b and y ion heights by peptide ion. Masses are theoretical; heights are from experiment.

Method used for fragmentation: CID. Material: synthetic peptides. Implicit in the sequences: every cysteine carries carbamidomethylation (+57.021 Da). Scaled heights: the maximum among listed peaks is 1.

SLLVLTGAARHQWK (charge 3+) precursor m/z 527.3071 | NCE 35
201.123/0.097 b2
231.129/0.002 y3²⁺
314.207/0.077 b3
333.192/0.003 y2
377.709/0.002 y5²⁺
413.228/0.054 y6²⁺
413.276/0.054 b4
448.746/0.016 y7²⁺
461.251/0.108 y3
477.257/0.067 y8²⁺
491.806/0.015 b10²⁺
560.335/0.007 b11²⁺
584.323/0.318 y10²⁺
598.310/0.007 y4
624.365/0.005 b12²⁺
627.408/0.012 b6
633.857/0.407 y11²⁺
684.429/0.005 b7
690.399/1.000 y12²⁺
746.941/0.002 y13²⁺
754.411/0.001 y5
755.466/0.002 b8
825.448/0.003 y6
826.503/0.003 b9
896.485/0.001 y7
982.604/0.001 b10

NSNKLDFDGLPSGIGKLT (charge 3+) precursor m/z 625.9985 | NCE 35
202.082/0.005 b2
233.150/0.029 y2
279.156/0.001 b5²⁺
316.125/0.002 b3
336.669/0.003 b6²⁺
338.205/0.002 y7²⁺
361.245/0.014 y3
386.732/0.928 y8²⁺
410.203/0.004 b7²⁺
418.266/0.120 y4
443.274/0.012 y9²⁺
444.220/0.017 b4
467.717/0.024 b8²⁺
471.785/0.017 y10²⁺
496.228/0.070 b9²⁺
531.350/0.038 y5
552.770/0.470 b10²⁺
557.304/0.014 b5
588.372/0.110 y6
601.296/0.033 b11²⁺
602.832/0.016 y12²⁺
644.812/0.054 b12²⁺
660.346/0.003 y13²⁺
672.331/0.014 b6
673.323/0.035 b13²⁺
675.404/0.050 y7
716.888/0.009 y14²⁺
729.865/0.230 b14²⁺
758.376/0.057 b15²⁺
772.456/0.647 y8
819.400/0.008 b7
822.423/0.464 b16²⁺
837.957/0.018 y16²⁺
878.965/1.000 b17²⁺
881.473/0.013 y17²⁺
885.540/0.002 y9
934.427/0.025 b8
942.562/0.007 y10
991.448/0.156 b9
1057.589/0.001 y11
1104.532/0.445 b10
1201.585/0.001 b11
1204.657/0.001 y12
1288.617/0.001 b12
1345.638/0.001 b13
1458.722/0.001 b14
1515.744/0.001 b15

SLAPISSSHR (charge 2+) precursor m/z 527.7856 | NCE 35
175.119/0.006 y1
201.123/0.092 b2
272.160/0.078 b3
287.141/0.001 y5²⁺
312.178/0.008 y2
343.683/0.008 y6²⁺
369.213/0.010 b4
392.209/1.000 y7²⁺
399.210/0.017 y3
427.728/0.713 y8²⁺
440.730/0.001 b9²⁺
482.297/0.017 b5
484.270/0.008 y9²⁺
486.242/0.044 y4
569.329/0.010 b6
573.274/0.168 y5
656.361/0.004 b7
686.358/0.042 y6
743.393/0.002 b8
783.411/0.446 y7
854.448/0.081 y8
880.452/0.012 b9
967.532/0.001 y9

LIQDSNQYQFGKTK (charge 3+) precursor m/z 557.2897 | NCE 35
217.142/0.001 y4²⁺
227.175/0.723 b2
248.160/0.020 y2
290.676/0.003 y5²⁺
354.706/0.004 y6²⁺
355.234/0.159 b3
376.255/0.003 y3
433.277/0.022 y4
436.237/0.017 y7²⁺
470.261/0.073 b4
500.267/0.032 y8²⁺
580.345/0.049 y5
600.804/0.242 y10²⁺
658.318/1.000 y11²⁺
671.336/0.013 b6
708.404/0.033 y6
762.378/0.025 b13²⁺
778.889/0.597 y13²⁺
799.394/0.023 b7
871.467/0.030 y7
962.458/0.005 b8
999.526/0.002 y8
1090.516/0.004 b9
1113.569/0.001 y9
1200.601/0.008 y10
1237.585/0.001 b10
1294.606/0.001 b11
1315.628/0.002 y11

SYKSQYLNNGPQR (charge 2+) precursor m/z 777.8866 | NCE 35
251.103/0.006 b2
303.178/0.010 y2
343.172/0.009 y6²⁺
379.179/0.092 b6²⁺
379.198/0.092 b3
400.230/0.090 y3
457.252/0.263 y4
466.230/0.111 b4
481.246/0.004 y8²⁺
545.275/0.007 y9²⁺
571.295/0.216 y5
578.275/0.006 b10²⁺
588.791/0.017 y10²⁺
594.288/0.141 b5
626.801/0.007 b11²⁺
652.839/0.980 y11²⁺
685.338/0.477 y6
690.831/0.004 b12²⁺
734.371/0.118 y12²⁺
757.352/0.187 b6
798.422/0.456 y7
870.436/0.186 b7
961.485/0.597 y8
984.479/0.091 b8
1089.544/0.354 y9
1098.521/0.131 b9
1155.543/0.045 b10
1176.576/1.000 y10
1252.596/0.002 b11
1304.671/0.036 y11
1380.654/0.064 b12

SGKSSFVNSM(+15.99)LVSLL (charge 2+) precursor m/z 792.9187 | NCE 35
245.186/0.046 y2
273.156/0.033 b3
332.218/0.129 y3
347.182/0.004 b7²⁺
360.188/0.047 b4
404.203/0.001 b8²⁺
431.286/0.074 y4
447.220/0.111 b5
521.237/0.016 b10²⁺
544.370/0.084 y5
577.779/0.070 b11²⁺
594.288/0.260 b6
627.313/0.186 b12²⁺
670.829/0.265 b13²⁺
691.406/0.071 y6
693.357/0.590 b7
720.892/0.031 y13²⁺
727.371/0.669 b14²⁺
749.403/0.020 y14²⁺
778.438/0.100 y7
807.400/0.187 b8
892.481/0.208 y8
894.432/0.129 b9
991.549/0.144 y9
1041.467/0.118 b10
1138.618/0.073 y10
1154.551/0.224 b11
1225.650/0.019 y11
1253.620/1.000 b12
1312.682/0.041 y12
1340.651/0.167 b13
1453.736/0.005 b14

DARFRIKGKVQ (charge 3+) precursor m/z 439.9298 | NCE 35
147.076/0.309 y1
172.090/0.001 b3²⁺
187.071/0.020 b2
216.134/0.001 y4²⁺
246.145/0.115 y2
280.182/0.013 y5²⁺
323.675/0.157 b5²⁺
336.724/0.029 y6²⁺
343.172/0.069 b3
374.240/0.025 y3
414.774/0.058 y7²⁺
431.261/0.079 y4
444.264/0.036 b7²⁺
472.775/0.077 b8²⁺
488.309/0.176 y8²⁺
490.241/0.025 b4
536.822/1.000 b9²⁺
559.356/0.063 y5
566.359/0.019 y9²⁺
586.357/0.706 b10²⁺
601.878/0.085 y10²⁺
646.342/0.008 b5
672.440/0.074 y6
759.426/0.004 b6
828.541/0.003 y7
887.521/0.002 b7
944.542/0.004 b8

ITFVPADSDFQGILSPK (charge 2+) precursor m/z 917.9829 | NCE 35
331.198/0.033 y3
362.207/0.041 b3
444.282/0.021 y4
445.261/0.003 y8²⁺
461.276/0.140 b4
546.290/0.001 y10²⁺
557.366/0.005 y5
558.329/0.006 b5
603.804/0.001 y11²⁺
614.387/0.030 y6
629.366/0.012 b6
639.322/0.001 y12²⁺
687.849/0.373 y13²⁺
737.383/0.104 y14²⁺
742.446/0.016 y7
744.393/0.021 b7
810.917/0.045 y15²⁺
861.441/0.011 y16²⁺
889.514/0.036 y8
946.452/0.010 b9
1004.541/0.020 y9
1091.573/0.046 y10
1093.520/0.008 b10
1206.600/0.048 y11
1221.579/0.019 b11
1277.637/0.024 y12
1278.600/0.015 b12
1374.690/1.000 y13
1391.684/0.019 b13
1473.758/0.015 y14
1504.768/0.051 b14
1591.800/0.027 b15
1620.827/0.005 y15
1688.853/0.005 b16

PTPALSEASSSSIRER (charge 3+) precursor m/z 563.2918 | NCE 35
175.119/0.001 y1
199.108/0.042 b2
287.177/0.001 y4²⁺
296.160/0.001 b3
304.162/0.001 y2
367.198/0.002 b4
374.209/0.001 y6²⁺
461.241/0.003 y8²⁺
480.282/0.006 b5
496.760/0.009 y9²⁺
561.281/0.001 y10²⁺
567.314/0.001 b6
573.347/0.001 y4
604.797/0.039 y11²⁺
660.379/0.001 y5
661.339/0.040 y12²⁺
692.857/0.001 b14²⁺
696.356/0.002 b7
696.857/0.024 y13²⁺
745.384/1.000 y14²⁺
757.378/0.004 b15²⁺
767.393/0.001 b8
795.908/0.032 y15²⁺
834.443/0.001 y7
854.425/0.001 b9
921.475/0.001 y8
941.457/0.001 b10
992.512/0.001 y9
1028.490/0.001 b11